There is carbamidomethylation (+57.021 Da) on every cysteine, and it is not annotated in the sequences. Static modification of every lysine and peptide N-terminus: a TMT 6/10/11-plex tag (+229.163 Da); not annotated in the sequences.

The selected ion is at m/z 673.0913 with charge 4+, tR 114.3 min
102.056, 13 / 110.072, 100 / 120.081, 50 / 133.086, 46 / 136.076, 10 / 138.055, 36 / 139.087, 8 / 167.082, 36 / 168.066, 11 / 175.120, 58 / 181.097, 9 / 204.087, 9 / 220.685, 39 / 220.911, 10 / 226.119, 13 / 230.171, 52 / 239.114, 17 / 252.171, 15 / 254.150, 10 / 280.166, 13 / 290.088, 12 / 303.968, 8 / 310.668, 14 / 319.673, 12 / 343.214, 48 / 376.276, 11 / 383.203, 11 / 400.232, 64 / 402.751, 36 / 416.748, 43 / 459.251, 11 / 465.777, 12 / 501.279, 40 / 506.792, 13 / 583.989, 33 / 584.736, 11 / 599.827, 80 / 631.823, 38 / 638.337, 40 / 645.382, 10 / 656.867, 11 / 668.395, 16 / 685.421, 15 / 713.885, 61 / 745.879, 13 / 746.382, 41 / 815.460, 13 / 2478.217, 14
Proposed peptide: RGIEFPM(ox)ADLDALS(ph)PIHTPQR
Estimated confidence: very likely, 90%
Calculated mass: 2688.3298 Da | Precursor error: +2.3 ppm | Bonds covered: 8 of 20 | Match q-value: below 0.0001 | From protein: TOM1-like protein 2 (Tom1l2, Q5SRX1) | Location: 147-167 | Organism: Mus musculus | Order not shown by the fragments: R1-E4, P6-D9, L10-D11, A12-I16, P19-Q20
Fragment ions:
102.056, 13 = immonium E / 110.072, 100 = immonium H / 120.081, 50 = immonium F / 133.086, 46 = unassigned / 136.076, 10 = unassigned / 138.055, 36 = unassigned / 139.087, 8 = unassigned / 167.082, 36 = unassigned / 168.066, 11 = unassigned / 175.120, 58 = y1 / 181.097, 9 = unassigned / 204.087, 9 = unassigned / 220.685, 39 = unassigned / 220.911, 10 = unassigned / 226.119, 13 = internal PQ / 230.171, 52 = whole tag / 239.114, 17 = internal HT / 252.171, 15 = unassigned / 254.150, 10 = unassigned / 280.166, 13 = unassigned / 290.088, 12 = unassigned / 303.968, 8 = unassigned / 310.668, 14 = y5-H2O 2+ / 319.673, 12 = y5 2+ / 343.214, 48 = b4 2+ / 376.276, 11 = unassigned / 383.203, 11 = y3-NH3 / 400.232, 64 = y3 / 402.751, 36 = unassigned / 416.748, 43 = b5 2+ / 459.251, 11 = y8-H3PO4 2+ / 465.777, 12 = unassigned / 501.279, 40 = y4 / 506.792, 13 = unassigned / 583.989, 33 = unassigned / 584.736, 11 = unassigned / 599.827, 80 = unassigned / 631.823, 38 = b9 2+ / 638.337, 40 = y5 / 645.382, 10 = unassigned / 656.867, 11 = unassigned / 668.395, 16 = b4-NH3 / 685.421, 15 = b4 / 713.885, 61 = unassigned / 745.879, 13 = b11 2+ / 746.382, 41 = unassigned / 815.460, 13 = b5-NH3 / 2478.217, 14 = unassigned

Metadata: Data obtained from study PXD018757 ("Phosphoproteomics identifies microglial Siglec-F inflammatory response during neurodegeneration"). Organism(s): Mus musculus. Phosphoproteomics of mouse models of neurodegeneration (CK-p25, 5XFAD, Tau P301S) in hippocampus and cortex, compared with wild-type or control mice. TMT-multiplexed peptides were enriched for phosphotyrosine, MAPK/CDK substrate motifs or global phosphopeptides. Digestion of the proteins employed trypsin. Fragmentation type: HCD.